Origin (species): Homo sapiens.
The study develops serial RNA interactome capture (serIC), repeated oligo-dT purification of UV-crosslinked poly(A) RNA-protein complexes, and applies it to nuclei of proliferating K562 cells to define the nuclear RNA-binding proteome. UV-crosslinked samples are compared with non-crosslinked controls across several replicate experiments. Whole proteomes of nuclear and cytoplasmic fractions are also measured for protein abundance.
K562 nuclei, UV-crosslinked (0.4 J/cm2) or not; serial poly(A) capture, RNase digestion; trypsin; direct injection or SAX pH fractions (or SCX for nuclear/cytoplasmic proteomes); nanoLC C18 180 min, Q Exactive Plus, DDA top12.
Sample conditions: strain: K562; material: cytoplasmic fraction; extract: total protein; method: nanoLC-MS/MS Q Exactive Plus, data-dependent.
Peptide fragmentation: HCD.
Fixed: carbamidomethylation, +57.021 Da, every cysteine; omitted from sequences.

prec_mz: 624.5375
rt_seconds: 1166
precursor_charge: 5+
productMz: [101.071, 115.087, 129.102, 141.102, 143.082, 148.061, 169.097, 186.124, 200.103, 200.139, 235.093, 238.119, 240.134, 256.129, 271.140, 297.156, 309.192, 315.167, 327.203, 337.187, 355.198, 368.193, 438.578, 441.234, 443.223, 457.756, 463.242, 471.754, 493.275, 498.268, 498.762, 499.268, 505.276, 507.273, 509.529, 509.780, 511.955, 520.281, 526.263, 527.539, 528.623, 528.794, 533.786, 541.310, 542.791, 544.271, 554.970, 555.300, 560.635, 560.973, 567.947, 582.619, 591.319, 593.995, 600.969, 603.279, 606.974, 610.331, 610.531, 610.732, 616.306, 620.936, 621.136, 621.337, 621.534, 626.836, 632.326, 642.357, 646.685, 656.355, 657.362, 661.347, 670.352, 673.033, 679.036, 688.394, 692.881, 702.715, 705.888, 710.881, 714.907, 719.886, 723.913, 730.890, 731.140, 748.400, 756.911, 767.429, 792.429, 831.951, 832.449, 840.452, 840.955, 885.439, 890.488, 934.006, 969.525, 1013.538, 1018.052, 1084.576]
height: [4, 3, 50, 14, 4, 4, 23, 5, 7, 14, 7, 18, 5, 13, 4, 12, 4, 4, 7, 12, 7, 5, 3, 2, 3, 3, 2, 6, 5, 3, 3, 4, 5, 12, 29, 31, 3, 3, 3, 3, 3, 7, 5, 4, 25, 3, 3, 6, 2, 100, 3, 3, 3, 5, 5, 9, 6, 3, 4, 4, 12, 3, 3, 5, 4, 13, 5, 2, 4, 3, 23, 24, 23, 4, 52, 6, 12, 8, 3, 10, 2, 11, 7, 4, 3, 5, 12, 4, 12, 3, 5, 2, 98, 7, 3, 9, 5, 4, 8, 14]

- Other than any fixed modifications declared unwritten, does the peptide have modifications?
  None to report.

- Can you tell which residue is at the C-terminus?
  E, that is, glutamate.

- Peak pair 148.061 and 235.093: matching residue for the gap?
  Gap 87.032: serine (S), residue mass 87.032.

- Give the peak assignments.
  101.071: Imm-Q, 115.087: int. AA-CO, 141.102: int. AP-CO, 143.082: int. AA, 148.061: y(1), 169.097: int. AP, 200.103: int. AQ, 200.139: b(2), 235.093: y(2), 238.119: int. PAS-H2O, 240.134: int. AAP, 256.129: int. PAS, 271.140: int. AQA, 297.156: b(3)-H2O, 309.192: int. PTK-H2O, 315.167: b(3), 327.203: int. PTK, 355.198: int. PASV, 368.193: int. PAQA, 438.578: y(12)^3, 443.223: b(4), 463.242: b(9)-NH3^2, 471.754: b(9)^2, 498.268: b(10)-H2O^2, 498.762: b(10)-NH3^2, 499.268: b(10)-NH3^2+i, 507.273: b(10)^2, 526.263: b(5)-H2O, 528.623: y(15)^3, 533.786: b(11)-H2O^2, 542.791: b(11)^2, 544.271: b(5), 560.973: y(16)^3, 591.319: b(12)^2, 593.995: y(17)^3, 610.331: y(30)^5, 610.531: y(30)^5+i, 610.732: y(30)^5+2i, 620.936: precursor-H2O^5, 621.136: precursor-NH3^5, 621.337: precursor-NH3^5+i, 621.534: precursor-NH3^5+2i, 626.836: b(13)^2, 632.326: y(6), 646.685: y(19)^3, 657.362: y(12)^2, 661.347: b(14)-H2O^2, 670.352: b(14)^2, 679.036: y(20)^3, 692.881: y(13)^2, 702.715: y(21)^3, 710.881: b(15)-H2O^2, 719.886: b(15)^2, 748.400: y(14)-NH3^2, 756.911: y(14)^2, 792.429: y(15)^2, 831.951: y(16)-H2O^2, 832.449: y(16)-NH3^2, 840.955: y(16)^2, 890.488: y(17)^2, 934.006: y(18)^2, 969.525: y(19)^2, 1013.538: b(10), 1018.052: y(20)^2, 1084.576: b(11)

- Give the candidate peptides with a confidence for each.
  - AKDQTKAQAAAPASVPAQAPKRTQAPTKASE, probability 0.99